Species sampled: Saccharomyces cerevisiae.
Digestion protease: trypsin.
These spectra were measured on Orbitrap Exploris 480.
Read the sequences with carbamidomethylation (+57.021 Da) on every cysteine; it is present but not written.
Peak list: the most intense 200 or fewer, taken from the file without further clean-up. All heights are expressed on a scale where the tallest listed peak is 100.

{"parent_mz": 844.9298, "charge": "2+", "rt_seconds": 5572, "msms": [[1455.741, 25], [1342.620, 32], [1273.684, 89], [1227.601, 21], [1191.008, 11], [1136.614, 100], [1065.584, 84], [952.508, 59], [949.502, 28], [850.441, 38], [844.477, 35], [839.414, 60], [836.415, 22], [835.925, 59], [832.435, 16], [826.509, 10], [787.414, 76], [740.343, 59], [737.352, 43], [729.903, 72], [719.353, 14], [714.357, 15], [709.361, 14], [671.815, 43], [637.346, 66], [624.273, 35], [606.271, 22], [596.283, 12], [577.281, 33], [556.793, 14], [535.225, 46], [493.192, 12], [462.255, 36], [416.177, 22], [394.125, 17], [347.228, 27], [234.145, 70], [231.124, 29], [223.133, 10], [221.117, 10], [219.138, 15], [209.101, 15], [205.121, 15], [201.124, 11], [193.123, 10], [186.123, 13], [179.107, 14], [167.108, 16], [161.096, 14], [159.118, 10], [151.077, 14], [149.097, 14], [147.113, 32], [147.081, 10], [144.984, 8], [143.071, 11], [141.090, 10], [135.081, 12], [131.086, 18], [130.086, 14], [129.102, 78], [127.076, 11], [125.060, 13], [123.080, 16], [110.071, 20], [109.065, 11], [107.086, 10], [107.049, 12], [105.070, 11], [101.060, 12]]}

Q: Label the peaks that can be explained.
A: 147.113 y1 +K | 234.145 y2 +S | 347.228 y3 +L | 462.255 y4 +D | 577.281 y5 +D | 740.343 y6 +Y | 839.414 y7 +V | 952.508 y8 +I | 1065.584 y9 +L | 1136.614 y10 +A | 1273.684 y11 +H | 637.346 y11^2 | 729.903 y13^2 +GK | 787.414 y14^2 +N[Deamidated] | 416.177 b4 | 624.273 b6 +HA | 737.352 b7 +L | 850.441 b8 +I | 949.502 b9 +V | 556.793 b10^2 +Y | 1227.601 b11 +D | 1342.620 b12 +D | 671.815 b12^2 | 129.102 y1-H2O | 130.086 y1-NH3 | 535.225 b5-H2O | 606.271 b6-H2O | 719.353 b7-H2O | 832.435 b8-H2O | 709.361 a7 | 835.925 prec-H2O^2 | 836.415 prec-NH3^2 | 186.123 int GK | 201.124 int LS | 209.101 int HA | 394.125 int YDD | 493.192 int VYDD | 110.071 imm. H

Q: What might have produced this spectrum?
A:
1) DN[Deamidated]GKHALIVYDDLSK	0.99

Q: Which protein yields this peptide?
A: ATP synthase subunit alpha, mitochondrial (ATP1, P07251), residues 296 to 310.

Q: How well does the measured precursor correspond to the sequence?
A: Calculated m/z: 844.9281; error: +2.0 ppm.

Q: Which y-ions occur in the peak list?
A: y1, y2, y3, y4, y5, y6, y7, y8, y9, y10, y11, y13 and y14.